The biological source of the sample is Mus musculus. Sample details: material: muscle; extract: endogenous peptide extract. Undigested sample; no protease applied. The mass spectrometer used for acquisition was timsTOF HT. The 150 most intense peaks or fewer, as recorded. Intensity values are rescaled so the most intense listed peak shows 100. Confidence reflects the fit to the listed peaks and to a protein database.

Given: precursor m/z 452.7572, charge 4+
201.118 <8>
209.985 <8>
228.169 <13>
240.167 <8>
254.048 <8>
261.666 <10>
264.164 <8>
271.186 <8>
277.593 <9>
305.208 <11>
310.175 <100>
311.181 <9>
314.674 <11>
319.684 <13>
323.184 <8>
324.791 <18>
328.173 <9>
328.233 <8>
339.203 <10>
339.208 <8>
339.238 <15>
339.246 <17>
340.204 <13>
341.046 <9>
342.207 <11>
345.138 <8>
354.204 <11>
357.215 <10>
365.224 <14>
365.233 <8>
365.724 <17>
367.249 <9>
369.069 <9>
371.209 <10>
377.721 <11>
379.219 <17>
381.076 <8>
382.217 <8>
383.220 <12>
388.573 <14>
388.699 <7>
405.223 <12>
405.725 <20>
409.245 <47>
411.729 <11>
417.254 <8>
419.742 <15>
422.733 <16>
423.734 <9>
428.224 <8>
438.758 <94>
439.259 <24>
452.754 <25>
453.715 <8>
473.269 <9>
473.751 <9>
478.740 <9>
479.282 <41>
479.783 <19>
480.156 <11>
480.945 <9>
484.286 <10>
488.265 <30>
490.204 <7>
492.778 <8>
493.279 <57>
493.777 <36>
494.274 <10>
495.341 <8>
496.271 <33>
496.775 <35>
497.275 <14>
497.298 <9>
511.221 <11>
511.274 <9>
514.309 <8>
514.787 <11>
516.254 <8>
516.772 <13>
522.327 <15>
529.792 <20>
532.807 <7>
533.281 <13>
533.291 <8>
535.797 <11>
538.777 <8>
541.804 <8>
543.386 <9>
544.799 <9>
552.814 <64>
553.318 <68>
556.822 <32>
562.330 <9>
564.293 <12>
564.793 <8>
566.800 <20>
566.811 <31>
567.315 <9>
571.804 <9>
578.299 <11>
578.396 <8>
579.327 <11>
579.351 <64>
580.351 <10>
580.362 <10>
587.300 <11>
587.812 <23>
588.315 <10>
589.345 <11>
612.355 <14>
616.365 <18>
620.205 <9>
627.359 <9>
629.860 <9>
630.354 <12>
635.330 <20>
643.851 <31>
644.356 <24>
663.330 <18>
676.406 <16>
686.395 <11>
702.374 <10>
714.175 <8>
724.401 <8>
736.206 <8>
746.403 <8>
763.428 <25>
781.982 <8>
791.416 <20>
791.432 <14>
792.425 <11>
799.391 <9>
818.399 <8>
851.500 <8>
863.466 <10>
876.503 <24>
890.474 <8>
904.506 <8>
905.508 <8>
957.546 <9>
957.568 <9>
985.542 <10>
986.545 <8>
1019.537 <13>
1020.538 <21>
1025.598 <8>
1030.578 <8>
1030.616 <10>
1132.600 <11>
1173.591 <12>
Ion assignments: 310.175 [y2 +KY] | 409.245 [y3 +V] | 522.327 [y4 +L] | 261.666 [y4 2+] | 579.351 [y5 +G] | 676.406 [y6 +P] | 612.355 [y10 2+] | 342.207 [b3 +IDL] | 371.209 [b6 2+ +KDR] | 419.742 [b7 2+ +P] | 985.542 [b8 +F] | 493.279 [b8 2+] | 1132.600 [b9 +F] | 566.811 [b9 2+] | 643.851 [b11 2+ +PG] | 562.330 [y5-NH3] | 724.401 [b6-NH3] | 635.330 [b11-NH3 2+] | 957.546 [a8] | 904.506 [precursor 2+] | 357.215 [internal DLK] | 516.254 [internal DRPF] | 311.181 [y2 isotope] | 493.777 [b8 2+ isotope] | 567.315 [b9 2+ isotope] | 580.351 [y5 isotope] | 644.356 [b11 2+ isotope] | 986.545 [b8 isotope]
What it could be:
  IDLKDRPFFPGLVKY - 0.99
Calculated monoisotopic mass: 1807.0032 Da; Precursor mass error: -2.0 ppm; Intensity explained: 27%